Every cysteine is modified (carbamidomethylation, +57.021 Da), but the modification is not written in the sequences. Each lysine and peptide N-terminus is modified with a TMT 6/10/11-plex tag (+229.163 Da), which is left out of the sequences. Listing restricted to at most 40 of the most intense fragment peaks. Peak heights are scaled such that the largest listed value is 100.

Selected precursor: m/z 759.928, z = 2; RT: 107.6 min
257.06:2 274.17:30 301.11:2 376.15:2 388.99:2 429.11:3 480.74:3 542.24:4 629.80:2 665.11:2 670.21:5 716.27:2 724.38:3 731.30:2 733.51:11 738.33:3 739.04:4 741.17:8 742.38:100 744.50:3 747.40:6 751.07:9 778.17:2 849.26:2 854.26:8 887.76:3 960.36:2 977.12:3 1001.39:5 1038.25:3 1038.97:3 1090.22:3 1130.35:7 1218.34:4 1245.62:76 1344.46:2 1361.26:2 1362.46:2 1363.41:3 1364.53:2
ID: AQLQALFEDVR (prob. 99%)
Modifications: only the fixed ones
Chemical formula: C65[13C]4H112N17[15N]O20
Intensity explained: 51%
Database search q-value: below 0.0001
Organism: Mus musculus
Explained peaks:
257.06 2 y2-NH3
274.17 30 y2
301.11 2 b1
376.15 2 n/a
388.99 2 y3
429.11 3 b2
480.74 3 n/a
542.24 4 b3
629.80 2 n/a
665.11 2 y5
670.21 5 b4
716.27 2 n/a
724.38 3 b5-NH3
731.30 2 n/a
733.51 11 n/a
738.33 3 n/a
739.04 4 n/a
741.17 8 b5
742.38 100 n/a
744.50 3 n/a
747.40 6 n/a
751.07 9 n/a
778.17 2 y6
849.26 2 y7
854.26 8 b6
887.76 3 n/a
960.36 2 y8-NH3
977.12 3 y8
1001.39 5 b7
1038.25 3 n/a
1038.97 3 n/a
1090.22 3 y9
1130.35 7 b8
1218.34 4 y10
1245.62 76 b9
1344.46 2 b10
1361.26 2 n/a
1362.46 2 n/a
1363.41 3 n/a
1364.53 2 n/a

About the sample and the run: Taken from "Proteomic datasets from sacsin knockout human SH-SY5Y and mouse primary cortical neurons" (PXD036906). Source organism: Mus musculus. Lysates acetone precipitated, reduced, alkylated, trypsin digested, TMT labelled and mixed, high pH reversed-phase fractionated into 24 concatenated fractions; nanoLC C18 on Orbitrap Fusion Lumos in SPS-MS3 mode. The protease here was trypsin. Tandem mass spectra were obtained by CID. Expect fragment mass errors of up to 0.5 m/z.